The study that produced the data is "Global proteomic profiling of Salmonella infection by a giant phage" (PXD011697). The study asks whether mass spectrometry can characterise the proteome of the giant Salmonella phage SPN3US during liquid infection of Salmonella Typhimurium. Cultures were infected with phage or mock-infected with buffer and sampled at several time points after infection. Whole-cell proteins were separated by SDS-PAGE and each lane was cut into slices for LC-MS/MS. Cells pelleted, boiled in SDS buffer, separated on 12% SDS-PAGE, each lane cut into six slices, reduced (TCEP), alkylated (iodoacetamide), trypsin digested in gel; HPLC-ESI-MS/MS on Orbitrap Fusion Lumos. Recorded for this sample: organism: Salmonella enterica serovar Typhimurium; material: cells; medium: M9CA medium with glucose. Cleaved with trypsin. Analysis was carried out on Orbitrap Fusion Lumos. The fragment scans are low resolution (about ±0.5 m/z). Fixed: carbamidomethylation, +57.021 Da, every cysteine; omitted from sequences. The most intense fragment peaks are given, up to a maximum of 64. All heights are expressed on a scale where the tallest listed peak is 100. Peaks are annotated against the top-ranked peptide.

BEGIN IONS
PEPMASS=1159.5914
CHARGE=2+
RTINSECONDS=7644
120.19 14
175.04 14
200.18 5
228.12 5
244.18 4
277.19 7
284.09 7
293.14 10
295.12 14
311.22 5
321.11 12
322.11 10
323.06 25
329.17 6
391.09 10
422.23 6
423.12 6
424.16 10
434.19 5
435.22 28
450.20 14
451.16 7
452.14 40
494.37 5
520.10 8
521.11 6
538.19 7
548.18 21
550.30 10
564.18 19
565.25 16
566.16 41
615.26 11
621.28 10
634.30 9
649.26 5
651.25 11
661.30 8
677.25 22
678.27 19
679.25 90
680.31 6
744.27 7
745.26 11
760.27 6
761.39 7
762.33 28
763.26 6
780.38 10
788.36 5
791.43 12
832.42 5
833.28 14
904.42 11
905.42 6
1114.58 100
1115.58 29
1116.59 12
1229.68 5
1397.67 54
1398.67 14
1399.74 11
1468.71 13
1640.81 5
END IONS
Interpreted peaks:
435.22	y3
550.30	y4
621.28	y5
791.43	y7
1114.58	y10
1229.68	y11
615.26	y11 2+
1397.67	y13
1468.71	y14
1640.81	y16
451.16	b3
678.27	b5
548.18	b4-NH3
661.30	b5-NH3
762.33	b6-NH3
832.42	b7-H2O
833.28	b7-NH3
175.04	b1 or y1
322.11	b2 or y2
904.42	y8 or b8-NH3
120.19	F immonium
763.26	b6-NH3 13C
1115.58	y10 13C
1398.67	y13 13C
Match: (carb)-MFENITAAPADPILGLADLFR (prob. 65%)
Neutral mass: 2317.168 Da